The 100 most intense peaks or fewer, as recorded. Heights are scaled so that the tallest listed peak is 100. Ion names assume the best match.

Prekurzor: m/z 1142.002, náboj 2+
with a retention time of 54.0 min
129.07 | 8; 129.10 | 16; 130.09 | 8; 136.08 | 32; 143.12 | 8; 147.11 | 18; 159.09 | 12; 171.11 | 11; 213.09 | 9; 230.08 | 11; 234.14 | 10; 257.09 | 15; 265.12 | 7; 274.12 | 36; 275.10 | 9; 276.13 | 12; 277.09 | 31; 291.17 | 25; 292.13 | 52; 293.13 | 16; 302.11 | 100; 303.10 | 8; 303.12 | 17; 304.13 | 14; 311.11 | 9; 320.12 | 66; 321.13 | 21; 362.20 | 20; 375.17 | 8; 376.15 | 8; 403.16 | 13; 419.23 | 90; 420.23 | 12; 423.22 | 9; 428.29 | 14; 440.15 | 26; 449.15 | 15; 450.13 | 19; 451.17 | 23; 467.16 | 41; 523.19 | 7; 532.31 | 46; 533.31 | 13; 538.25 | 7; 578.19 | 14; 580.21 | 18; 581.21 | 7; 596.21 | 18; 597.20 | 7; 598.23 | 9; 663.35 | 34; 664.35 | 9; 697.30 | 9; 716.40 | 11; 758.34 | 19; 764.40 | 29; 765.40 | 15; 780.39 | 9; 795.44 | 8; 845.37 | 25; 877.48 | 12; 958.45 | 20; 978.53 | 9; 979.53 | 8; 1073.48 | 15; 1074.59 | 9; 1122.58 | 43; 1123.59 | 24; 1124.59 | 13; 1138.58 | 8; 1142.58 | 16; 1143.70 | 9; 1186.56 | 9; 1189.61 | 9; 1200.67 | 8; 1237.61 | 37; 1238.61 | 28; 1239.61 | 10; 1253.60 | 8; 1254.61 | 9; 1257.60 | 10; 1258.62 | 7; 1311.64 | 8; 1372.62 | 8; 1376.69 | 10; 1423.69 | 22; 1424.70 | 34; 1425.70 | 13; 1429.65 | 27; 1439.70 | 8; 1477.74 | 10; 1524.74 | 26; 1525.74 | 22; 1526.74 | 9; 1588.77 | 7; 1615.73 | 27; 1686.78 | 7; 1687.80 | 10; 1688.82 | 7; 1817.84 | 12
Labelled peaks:
m/z 129.07: a1
m/z 129.10: y1-H2O
m/z 130.09: y1-NH3
m/z 136.08: immonium Y
m/z 143.12: internal LG-CO
m/z 147.11: y1
m/z 159.09: immonium W
m/z 171.11: internal LG
m/z 234.14: y2
m/z 265.12: internal YT
m/z 277.09: internal M[Oxidation]E
m/z 291.17: y3
m/z 292.13: a2
m/z 293.13: a2 iso1
m/z 302.11: b2-H2O
m/z 303.10: b2-NH3
m/z 303.12: b2-H2O iso1
m/z 311.11: internal YM[Oxidation]
m/z 320.12: b2
m/z 321.13: b2 iso1
m/z 362.20: y4
m/z 403.16: b3-CH4SO
m/z 419.23: y5
m/z 420.23: y5 iso1
m/z 440.15: internal YM[Oxidation]E
m/z 449.15: b3-H2O
m/z 450.13: b3-NH3
m/z 467.16: b3
m/z 532.31: y6
m/z 533.31: y6 iso1
m/z 578.19: b4-H2O
m/z 596.21: b4
m/z 597.20: b4 iso1
m/z 663.35: y7
m/z 664.35: y7 iso1
m/z 764.40: y8
m/z 765.40: y8 iso1
m/z 877.48: y9
m/z 978.53: y10
m/z 979.53: y10 iso1
m/z 1122.58: y12
m/z 1123.59: y12 iso1
m/z 1124.59: y12 iso2
m/z 1237.61: y13
m/z 1238.61: y13 iso1
m/z 1239.61: y13 iso2
m/z 1423.69: y14
m/z 1424.70: y14 iso1
m/z 1425.70: y14 iso2
m/z 1524.74: y15
m/z 1525.74: y15 iso1
m/z 1526.74: y15 iso2
m/z 1687.80: y16
Candidate sequences:
1. [Acetyl]-NYM[Oxidation]EYTWDGSTLTMLGAGSK (55%)

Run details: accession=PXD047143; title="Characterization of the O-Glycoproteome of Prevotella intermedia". Sample from Prevotella intermedia ATCC 25611 = DSM 20706. Experimental condition: strain: ATCC 25611. enzyme=trypsin. Spectra from Orbitrap Fusion Lumos.